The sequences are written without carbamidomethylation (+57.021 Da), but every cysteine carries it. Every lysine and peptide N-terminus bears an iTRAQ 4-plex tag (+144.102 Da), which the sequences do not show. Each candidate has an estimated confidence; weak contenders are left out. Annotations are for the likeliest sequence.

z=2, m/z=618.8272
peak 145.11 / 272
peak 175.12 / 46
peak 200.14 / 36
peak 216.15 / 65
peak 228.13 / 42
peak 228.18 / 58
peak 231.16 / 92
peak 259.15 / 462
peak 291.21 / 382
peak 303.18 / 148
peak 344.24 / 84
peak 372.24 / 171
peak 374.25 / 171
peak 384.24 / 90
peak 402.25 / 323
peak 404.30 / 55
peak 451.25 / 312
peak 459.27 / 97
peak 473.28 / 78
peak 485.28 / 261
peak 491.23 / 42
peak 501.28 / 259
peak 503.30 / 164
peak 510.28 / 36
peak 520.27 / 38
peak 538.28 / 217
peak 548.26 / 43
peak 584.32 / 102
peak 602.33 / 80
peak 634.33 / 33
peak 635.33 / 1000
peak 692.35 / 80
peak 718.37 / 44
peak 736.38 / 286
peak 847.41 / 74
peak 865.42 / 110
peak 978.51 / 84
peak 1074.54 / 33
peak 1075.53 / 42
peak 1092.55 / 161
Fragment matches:
- 291.21: y1
- 451.25: y2
- 538.28: y3
- 635.33: y4
- 736.38: y5
- 865.42: y6
- 978.51: y7
- 259.15: b1
- 372.24: b2
- 501.28: b3
- 602.33: b4
- 520.27: y3-H2O
- 718.37: y5-H2O
- 847.41: y6-H2O
- 584.32: b4-H2O
- 231.16: a1
- 344.24: a2
- 473.28: a3
- 145.11: tag ion
Match: NLETPSCK
Match confidence: confident
Other candidates: none
Mods: only the fixed ones; Molecular formula: C46[13C]6H89N13[15N]2O17S; Monoisotopic mass: 1235.6424 Da; Error: -2.0 ppm; Explained intensity: 67%; Bonds covered: 7 of 7; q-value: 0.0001; Protein: Adenylate kinase 2, mitochondrial (Ak2, Q9WTP6); Organism: Mus musculus; Precursor neutral mass: 1235.640 Da; Residues whose order the peaks leave open: none

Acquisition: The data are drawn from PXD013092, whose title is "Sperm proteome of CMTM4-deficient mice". The sample under study is from Mus musculus. Experimental condition: material: sperm; itraq mix: Cmtm4 knockout and wild type. Proteolysis was carried out with trypsin. Spectrometer: Q Exactive.